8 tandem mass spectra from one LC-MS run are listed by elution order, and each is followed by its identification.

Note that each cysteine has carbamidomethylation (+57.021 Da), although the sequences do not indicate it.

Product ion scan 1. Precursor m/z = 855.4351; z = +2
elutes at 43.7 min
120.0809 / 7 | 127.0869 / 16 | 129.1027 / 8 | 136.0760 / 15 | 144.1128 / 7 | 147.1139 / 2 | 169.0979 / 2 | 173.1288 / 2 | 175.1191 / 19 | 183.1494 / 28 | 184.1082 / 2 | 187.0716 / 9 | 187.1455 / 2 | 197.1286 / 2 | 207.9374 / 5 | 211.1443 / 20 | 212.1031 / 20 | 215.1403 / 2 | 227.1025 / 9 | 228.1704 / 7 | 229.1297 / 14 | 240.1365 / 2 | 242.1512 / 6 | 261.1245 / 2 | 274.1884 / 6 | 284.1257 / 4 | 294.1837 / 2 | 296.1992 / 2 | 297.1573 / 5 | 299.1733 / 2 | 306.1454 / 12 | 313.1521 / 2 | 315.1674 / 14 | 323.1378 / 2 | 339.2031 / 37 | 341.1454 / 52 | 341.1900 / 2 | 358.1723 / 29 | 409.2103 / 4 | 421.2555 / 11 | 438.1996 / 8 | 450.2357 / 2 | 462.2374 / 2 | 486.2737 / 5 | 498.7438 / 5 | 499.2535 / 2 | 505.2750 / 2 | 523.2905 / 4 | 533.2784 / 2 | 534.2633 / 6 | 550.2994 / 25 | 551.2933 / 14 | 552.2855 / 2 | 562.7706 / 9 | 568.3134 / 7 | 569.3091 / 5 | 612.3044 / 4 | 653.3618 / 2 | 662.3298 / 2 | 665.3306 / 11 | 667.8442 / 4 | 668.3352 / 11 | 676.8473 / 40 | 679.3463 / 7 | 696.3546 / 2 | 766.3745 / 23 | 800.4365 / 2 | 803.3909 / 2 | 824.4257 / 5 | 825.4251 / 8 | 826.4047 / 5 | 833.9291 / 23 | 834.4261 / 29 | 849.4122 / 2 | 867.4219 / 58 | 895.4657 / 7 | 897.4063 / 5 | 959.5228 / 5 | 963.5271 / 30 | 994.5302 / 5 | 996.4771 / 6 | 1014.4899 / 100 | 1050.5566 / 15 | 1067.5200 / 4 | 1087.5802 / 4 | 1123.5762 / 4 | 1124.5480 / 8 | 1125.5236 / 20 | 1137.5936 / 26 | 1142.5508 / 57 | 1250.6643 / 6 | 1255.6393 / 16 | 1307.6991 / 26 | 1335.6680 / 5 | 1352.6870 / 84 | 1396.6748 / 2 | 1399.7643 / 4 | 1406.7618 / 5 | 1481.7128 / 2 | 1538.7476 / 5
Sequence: ITVSDAEVASYIASQR
Certainty: 90%
Other contenders: none found
Formula: C73H120N20O27
Source protein: Chaperone SurA (surA, A0ABD6Q915)
Residues the ladder does not order: I1-T2, S4-A6, S10-Q15
Interpreted peaks: y1 175.1191 | Imm-Y 136.0760 | y8 895.4657 | y9 994.5302 | y7 824.4257 | y10 1123.5762 | b2-H2O 197.1286 | y13 1396.6748 | a2 187.1455 | b3-H2O 296.1992 | b2 215.1403

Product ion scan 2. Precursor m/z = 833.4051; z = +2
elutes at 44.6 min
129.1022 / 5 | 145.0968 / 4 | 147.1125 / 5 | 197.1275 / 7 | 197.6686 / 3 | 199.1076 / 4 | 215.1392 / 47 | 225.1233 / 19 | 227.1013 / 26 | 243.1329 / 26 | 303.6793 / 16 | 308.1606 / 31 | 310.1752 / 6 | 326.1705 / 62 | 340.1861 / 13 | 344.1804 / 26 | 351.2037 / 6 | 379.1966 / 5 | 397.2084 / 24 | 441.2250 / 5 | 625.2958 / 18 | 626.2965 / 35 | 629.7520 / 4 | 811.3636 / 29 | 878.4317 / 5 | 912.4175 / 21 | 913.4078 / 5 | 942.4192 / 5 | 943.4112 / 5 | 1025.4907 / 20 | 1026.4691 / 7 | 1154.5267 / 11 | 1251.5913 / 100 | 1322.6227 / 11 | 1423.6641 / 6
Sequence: ELTAPELTGEWEYK
Certainty: 99%
Other contenders: none found
Formula: C76H112N16O26
Residues the ladder does not order: E1-L2, L7-T8, G9-E10, W11-E12
Interpreted peaks: y10 1251.5913 | b3-H2O 326.1705 | a2 215.1392 | y10++ 626.2965 | y6 811.3636 | b3 344.1804 | internal-PE 227.1013 | b2 243.1329 | b4-H2O 397.2084 | y8 1025.4907 | b2-H2O 225.1233 | y4 625.2958 | internal-PEL 340.1861 | y11 1322.6227 | y9 1154.5267 | y2 310.1752 | y12 1423.6641 | y1 147.1125 | y1-H2O 129.1022 | internal-PE-CO 199.1076

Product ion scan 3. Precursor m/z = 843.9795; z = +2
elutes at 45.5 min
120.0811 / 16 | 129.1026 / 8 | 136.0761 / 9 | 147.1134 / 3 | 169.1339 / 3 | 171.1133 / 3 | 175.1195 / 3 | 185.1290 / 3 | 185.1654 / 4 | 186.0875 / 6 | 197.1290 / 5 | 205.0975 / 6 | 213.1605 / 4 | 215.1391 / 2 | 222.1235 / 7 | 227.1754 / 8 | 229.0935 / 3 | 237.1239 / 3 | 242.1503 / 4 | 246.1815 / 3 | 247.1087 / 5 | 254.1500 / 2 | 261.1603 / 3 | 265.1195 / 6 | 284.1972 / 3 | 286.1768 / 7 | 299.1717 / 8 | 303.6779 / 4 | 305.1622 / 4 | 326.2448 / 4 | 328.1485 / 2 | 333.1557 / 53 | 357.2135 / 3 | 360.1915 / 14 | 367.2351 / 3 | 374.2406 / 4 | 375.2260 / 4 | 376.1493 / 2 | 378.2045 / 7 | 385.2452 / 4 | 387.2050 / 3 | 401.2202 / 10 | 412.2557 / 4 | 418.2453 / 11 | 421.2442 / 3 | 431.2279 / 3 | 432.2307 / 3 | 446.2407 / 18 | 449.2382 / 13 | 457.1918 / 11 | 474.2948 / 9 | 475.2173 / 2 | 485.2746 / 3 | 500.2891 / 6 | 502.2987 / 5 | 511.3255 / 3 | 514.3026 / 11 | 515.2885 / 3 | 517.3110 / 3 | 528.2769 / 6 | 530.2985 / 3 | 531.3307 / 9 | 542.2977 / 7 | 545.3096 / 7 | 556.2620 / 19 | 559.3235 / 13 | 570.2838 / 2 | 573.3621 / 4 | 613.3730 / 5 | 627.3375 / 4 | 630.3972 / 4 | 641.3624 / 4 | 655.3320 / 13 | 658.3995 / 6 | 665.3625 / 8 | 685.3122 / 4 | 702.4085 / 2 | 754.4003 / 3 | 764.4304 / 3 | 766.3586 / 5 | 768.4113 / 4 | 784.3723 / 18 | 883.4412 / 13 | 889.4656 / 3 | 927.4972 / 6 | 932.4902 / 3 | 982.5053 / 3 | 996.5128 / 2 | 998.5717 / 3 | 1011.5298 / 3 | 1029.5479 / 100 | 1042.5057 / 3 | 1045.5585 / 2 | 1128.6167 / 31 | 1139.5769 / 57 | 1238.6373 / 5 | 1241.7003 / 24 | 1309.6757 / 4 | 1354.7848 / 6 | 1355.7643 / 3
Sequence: FGQILVPTEEVVEVK
Certainty: 90%
Other contenders: none found
Formula: C78H127N17O24
Residues the ladder does not order: F1-G2, T8-E9
Interpreted peaks: y9 1029.5479 | b3 333.1557 | y10 1128.6167 | y11 1241.7003 | internal-PTEEV 556.2620 | b4 446.2407 | Imm-F 120.0811 | b5 559.3235 | internal-PTEEVV 655.3320 | internal-PTEE 457.1918 | a4 418.2453 | y4 474.2948 | a5 531.3307 | internal-GQI 299.1717 | internal-IL 227.1754 | y1-H2O 129.1026 | b5-NH3 542.2977 | b2 205.0975 | internal-GQ 186.0875 | b6 658.3995 | y12 1354.7848 | internal-VP 197.1290 | internal-LV-CO 185.1654 | internal-LV 213.1605 | y3 375.2260 | b6-NH3 641.3624 | internal-GQIL 412.2557 | internal-QI 242.1503 | internal-ILV 326.2448 | y5 573.3621 | a3 305.1622 | a6 630.3972 | y2 246.1815 | y1 147.1134 | y9-H2O 1011.5298 | y8 932.4902 | internal-VP-CO 169.1339 | y3-H2O 357.2135 | y6 702.4085 | internal-PTE 328.1485

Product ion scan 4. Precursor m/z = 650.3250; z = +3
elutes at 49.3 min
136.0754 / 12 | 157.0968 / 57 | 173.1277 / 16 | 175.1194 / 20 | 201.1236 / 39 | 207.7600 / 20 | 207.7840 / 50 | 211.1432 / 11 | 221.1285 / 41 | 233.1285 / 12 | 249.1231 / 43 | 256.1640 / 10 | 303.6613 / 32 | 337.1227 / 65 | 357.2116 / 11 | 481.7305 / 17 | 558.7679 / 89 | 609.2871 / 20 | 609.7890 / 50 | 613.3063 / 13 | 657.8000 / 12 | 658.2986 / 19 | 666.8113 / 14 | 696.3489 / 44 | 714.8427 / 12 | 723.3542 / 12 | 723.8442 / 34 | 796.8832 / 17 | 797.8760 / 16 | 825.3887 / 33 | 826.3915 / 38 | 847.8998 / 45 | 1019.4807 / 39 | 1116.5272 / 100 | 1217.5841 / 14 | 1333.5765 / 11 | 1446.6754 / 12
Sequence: GVVTFLDTPGHEAFTAMR
Certainty: 99%
Other contenders: none found
Formula: C87H133N23O26S
Source protein: Translation initiation factor IF-2 (infB, A0A107YM86)
Residues the ladder does not order: G1-V2, A13-M17
Interpreted peaks: y10 1116.5272 | y10++ 558.7679 | b2 157.0968 | y6 696.3489 | internal-TF 249.1231 | internal-TF-CO 221.1285 | y9 1019.4807 | internal-VT 201.1236 | y7 825.3887 | y11++ 609.2871 | y1 175.1194 | y12-NH3++ 658.2986 | y8++ 481.7305 | y14++ 796.8832 | internal-VT-CO 173.1277 | y11 1217.5841 | y12++ 666.8113 | y13++ 723.3542 | y12-H2O++ 657.8000 | y13-NH3++ 714.8427 | b4 357.2116 | b3 256.1640

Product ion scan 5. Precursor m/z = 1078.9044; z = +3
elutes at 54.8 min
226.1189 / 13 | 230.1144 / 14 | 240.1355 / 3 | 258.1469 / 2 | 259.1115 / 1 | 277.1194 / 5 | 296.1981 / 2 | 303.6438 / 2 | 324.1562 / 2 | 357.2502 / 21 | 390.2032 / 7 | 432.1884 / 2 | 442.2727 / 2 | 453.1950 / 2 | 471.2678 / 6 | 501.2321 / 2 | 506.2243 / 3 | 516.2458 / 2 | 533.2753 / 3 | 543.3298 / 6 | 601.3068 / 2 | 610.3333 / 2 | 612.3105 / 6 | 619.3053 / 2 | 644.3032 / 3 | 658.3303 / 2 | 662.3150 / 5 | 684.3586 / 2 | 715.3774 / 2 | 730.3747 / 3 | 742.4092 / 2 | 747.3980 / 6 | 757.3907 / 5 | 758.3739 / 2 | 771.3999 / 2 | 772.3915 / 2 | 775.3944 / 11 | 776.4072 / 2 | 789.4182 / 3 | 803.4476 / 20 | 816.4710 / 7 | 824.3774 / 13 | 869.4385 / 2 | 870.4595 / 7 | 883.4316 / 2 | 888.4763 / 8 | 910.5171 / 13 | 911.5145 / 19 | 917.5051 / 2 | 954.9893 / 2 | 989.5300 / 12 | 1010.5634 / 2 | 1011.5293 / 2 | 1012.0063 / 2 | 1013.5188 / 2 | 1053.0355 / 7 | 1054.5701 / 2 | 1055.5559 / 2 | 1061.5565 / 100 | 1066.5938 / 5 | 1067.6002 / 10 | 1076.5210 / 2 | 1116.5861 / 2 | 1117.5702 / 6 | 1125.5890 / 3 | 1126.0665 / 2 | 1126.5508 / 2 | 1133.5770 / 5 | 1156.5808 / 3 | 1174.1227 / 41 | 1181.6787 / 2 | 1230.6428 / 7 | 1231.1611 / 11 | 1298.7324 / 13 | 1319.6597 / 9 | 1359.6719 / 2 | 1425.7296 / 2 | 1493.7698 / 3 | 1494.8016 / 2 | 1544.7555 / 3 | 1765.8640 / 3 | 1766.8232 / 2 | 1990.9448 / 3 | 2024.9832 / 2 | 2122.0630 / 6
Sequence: GVTQFELLPQPPEEENKPLVWPYWPIK
Certainty: 90%
Other contenders: none found
Formula: C156H228N34O41
Source protein: Glutamate synthase (gltD, A0A1R1JBM4)
Residues the ladder does not order: G1-T3, Q4-F5, P11-K17, P18-V20, P22-Y23, P25-K27
Interpreted peaks: y17++ 1061.5565 | y19++ 1174.1227 | y3 357.2502 | y6 803.4476 | internal-TQ 230.1144 | internal-PQ 226.1189 | y10 1298.7324 | y7 989.5300 | b7 775.3944 | b8 888.4763 | internal-FEL 390.2032 | y20++ 1230.6428 | b8-H2O 870.4595 | y17-NH3++ 1053.0355 | y17 2122.0630 | y4 543.3298 | internal-FE 277.1194 | b6 662.3150 | b7-H2O 757.3907 | internal-TQFE 506.2243 | b6-H2O 644.3032 | y18++ 1125.5890 | b3-H2O 240.1355 | b5 533.2753 | b5-NH3 516.2458 | y18-H2O++ 1116.5861 | b7-NH3 758.3739 | internal-PPE 324.1562 | b3 258.1469 | internal-EENK 501.2321

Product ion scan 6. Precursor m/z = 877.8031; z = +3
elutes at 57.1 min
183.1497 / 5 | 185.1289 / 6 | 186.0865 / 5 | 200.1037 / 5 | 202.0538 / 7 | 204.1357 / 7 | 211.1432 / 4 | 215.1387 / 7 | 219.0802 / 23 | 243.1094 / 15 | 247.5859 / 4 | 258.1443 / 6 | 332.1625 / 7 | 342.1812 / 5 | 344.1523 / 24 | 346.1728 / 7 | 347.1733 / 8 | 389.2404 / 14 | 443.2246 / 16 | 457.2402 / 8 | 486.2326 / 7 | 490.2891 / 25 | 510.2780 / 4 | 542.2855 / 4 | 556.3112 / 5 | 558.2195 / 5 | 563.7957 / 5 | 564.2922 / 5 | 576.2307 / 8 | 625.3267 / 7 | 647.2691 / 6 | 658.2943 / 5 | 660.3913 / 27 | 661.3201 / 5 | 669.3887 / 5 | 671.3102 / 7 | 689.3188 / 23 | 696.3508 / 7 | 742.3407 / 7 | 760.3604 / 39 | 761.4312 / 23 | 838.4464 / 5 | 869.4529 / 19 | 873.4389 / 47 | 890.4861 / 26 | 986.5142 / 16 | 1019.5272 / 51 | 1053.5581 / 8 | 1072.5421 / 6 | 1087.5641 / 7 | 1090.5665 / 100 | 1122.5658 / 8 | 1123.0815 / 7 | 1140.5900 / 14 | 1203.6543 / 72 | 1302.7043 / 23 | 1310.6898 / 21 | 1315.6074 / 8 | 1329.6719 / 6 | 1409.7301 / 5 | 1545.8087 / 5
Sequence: AM(ox)LEDIAILTGGQVIAEETGLTLEK
Certainty: 99%
Other contenders: none found
Formula: C114H195N27O41S
Residues the ladder does not order: A1-M2, E4-D5, G11-Q13, G20-L21, L23-K25
Interpreted peaks: y10 1090.5665 | y11 1203.6543 | y9 1019.5272 | b8 873.4389 | b7 760.3604 | y6 660.3913 | y8 890.4861 | y4 490.2891 | y12 1302.7043 | b6 689.3188 | y7 761.4312 | b2 219.0802 | b9 986.5142 | internal-GGQ 243.1094 | y3 389.2404 | b5 576.2307 | b3 332.1625 | b7-H2O 742.3407 | b10 1087.5641 | internal-LT 215.1387 | b6-H2O 671.3102 | y10-H2O 1072.5421 | internal-IA 185.1289 | y2-H2O 258.1443 | b13 1329.6719 | a6 661.3201 | internal-GQ 186.0865 | b5-H2O 558.2195

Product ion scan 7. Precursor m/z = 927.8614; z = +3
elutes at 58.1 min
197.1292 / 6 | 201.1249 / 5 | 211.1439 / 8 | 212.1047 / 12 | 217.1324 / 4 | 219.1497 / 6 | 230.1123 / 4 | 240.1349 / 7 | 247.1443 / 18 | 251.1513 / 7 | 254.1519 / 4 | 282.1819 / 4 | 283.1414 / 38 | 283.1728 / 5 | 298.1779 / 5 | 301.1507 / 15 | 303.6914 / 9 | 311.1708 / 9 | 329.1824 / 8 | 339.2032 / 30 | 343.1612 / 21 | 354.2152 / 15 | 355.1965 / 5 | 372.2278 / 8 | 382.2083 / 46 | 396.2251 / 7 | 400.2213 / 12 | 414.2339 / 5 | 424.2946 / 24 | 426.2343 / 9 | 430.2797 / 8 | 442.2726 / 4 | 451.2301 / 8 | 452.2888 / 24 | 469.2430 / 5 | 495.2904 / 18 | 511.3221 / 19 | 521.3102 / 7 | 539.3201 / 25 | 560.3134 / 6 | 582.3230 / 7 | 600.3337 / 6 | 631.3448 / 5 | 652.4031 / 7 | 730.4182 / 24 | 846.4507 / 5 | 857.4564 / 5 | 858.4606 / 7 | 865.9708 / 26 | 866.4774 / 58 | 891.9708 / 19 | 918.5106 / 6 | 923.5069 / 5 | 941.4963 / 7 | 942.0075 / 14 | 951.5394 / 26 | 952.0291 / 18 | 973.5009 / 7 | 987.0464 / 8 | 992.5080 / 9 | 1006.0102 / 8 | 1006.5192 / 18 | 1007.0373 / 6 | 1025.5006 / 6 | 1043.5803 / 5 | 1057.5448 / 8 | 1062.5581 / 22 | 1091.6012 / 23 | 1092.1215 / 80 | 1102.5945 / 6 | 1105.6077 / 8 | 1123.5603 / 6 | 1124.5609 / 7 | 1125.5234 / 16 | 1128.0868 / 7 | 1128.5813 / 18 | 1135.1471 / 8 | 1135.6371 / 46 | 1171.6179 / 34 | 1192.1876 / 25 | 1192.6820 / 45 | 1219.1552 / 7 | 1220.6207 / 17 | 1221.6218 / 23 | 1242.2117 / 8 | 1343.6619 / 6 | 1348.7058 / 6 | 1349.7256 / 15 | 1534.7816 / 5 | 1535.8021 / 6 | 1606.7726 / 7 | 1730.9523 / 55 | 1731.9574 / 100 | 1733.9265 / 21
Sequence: AAGTVLSPLAGIPVSVKDLFDVAGQVTR
Certainty: 90%
Other contenders: none found
Formula: C125H209N33O38
Residues the ladder does not order: A1-T4, P8-I12, P13-V16, F20-D21, G24-R28
Interpreted peaks: y16 13C 1731.9574 | y16 1730.9523 | b5-H2O 382.2083 | b4-H2O 283.1414 | internal-PLAG 339.2032 | y16++ 865.9708 | internal-PLAGI 452.2888 | y7 730.4182 | y21++ 1091.6012 | y11 13C 1221.6218 | internal-DVAG 343.1612 | internal-PVSVK 511.3221 | b6-H2O 495.2904 | y11 1220.6207 | b4 301.1507 | y18-H2O++ 942.0075 | b5 400.2213 | internal-QVT-H2O 311.1708 | y9 992.5080 | y10 1105.6077 | internal-QVT 329.1824 | y22++ 1135.1471 | b7-H2O 582.3230 | y5 560.3134 | b7 600.3337 | y12 1348.7058 | y16-NH3++ 857.4564 | y6 631.3448 | internal-LSP 298.1779 | internal-PLA 282.1819 | internal-AGT 230.1123

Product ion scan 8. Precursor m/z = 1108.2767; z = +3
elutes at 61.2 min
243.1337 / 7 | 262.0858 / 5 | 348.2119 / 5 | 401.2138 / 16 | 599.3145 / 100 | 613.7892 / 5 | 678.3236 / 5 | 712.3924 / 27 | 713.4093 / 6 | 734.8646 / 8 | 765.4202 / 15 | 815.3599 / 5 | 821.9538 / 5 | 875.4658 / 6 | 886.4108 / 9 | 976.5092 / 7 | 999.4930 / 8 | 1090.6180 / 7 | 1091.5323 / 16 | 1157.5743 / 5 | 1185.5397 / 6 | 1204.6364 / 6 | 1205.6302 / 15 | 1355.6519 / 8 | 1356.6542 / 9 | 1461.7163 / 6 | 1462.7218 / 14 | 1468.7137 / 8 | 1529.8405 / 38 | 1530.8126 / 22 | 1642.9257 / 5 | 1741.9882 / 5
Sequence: EILPDSTLEGDANLLVLPNIDAANIAYNLLK
Certainty: 90%
Other contenders: none found
Formula: C149H244N36O49
Residues the ladder does not order: E1-I2, L3-N13, P18-I20, A22-K31
Interpreted peaks: y14 1529.8405 | y11 1205.6302 | y14++ 765.4202 | b13 13C 1356.6542 | b13 1355.6519 | b14 1468.7137 | b2 243.1337 | y10 1090.6180 | y15 1642.9257 | y15++ 821.9538 | y16 1741.9882

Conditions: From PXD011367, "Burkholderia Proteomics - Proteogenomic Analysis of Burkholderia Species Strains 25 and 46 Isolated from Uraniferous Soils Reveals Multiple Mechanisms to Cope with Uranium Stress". Organism of origin: Burkholderia sp. H5.7(2011). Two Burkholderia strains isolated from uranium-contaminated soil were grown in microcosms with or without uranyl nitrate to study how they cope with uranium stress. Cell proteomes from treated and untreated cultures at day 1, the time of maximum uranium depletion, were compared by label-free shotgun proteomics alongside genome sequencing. Experimental condition: strain: SRS-46; genome: SAMN08567954; material: cells; treatment: untreated (no uranium); dose: 0 µM uranium; time: 1 day; medium: 4 M medium with 0.04% yeast extract. Peptides were generated by digestion with trypsin. The instrument in this experiment was Q Exactive.